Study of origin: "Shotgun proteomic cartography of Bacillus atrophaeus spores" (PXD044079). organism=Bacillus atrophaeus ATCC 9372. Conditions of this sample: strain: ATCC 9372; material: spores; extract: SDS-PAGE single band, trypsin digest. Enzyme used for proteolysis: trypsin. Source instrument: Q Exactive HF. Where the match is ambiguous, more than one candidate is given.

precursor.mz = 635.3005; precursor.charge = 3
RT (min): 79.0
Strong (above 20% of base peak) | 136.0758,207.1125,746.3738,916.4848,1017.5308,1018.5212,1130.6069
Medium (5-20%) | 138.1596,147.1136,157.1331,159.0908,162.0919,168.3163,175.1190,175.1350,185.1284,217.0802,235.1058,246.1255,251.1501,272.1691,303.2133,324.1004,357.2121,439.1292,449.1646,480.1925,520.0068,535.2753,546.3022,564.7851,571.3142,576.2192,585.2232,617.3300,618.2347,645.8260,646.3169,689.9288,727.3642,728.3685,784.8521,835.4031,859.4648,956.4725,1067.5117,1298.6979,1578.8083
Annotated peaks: 175.12 y1 +R, 303.21 y2 +K, 546.30 y4 +NE, 617.33 y5 +A, 746.37 y6 +E, 859.46 y7 +I, 916.48 y8 +G, 1017.53 y9 +T, 1130.61 y10 +L, 645.83 y11(2+) +C(cam), 727.36 y12(2+) +Y, 835.40 y14(2+) +TD, 235.11 b2 +SF, 728.37 y6-H2O, 207.11 a2, 217.08 internal-TD, 324.10 internal-YC(cam), 439.13 internal-DYC(cam), 136.08 imm. Y
ID: SFTDYC(cam)LTGIEANEKR
Estimated confidence: almost certain
Close rivals: none found
Cleavages seen: 12 of 15 | From protein: Aspartate ammonia-lyase (BATR1942_10070, A0ABM5LYH3) | Protein's organism: Bacillus atrophaeus | Neutral mass: 1902.880 Da | Order not fixed by the main ion series: S1-F2, T3-D4, N13-E14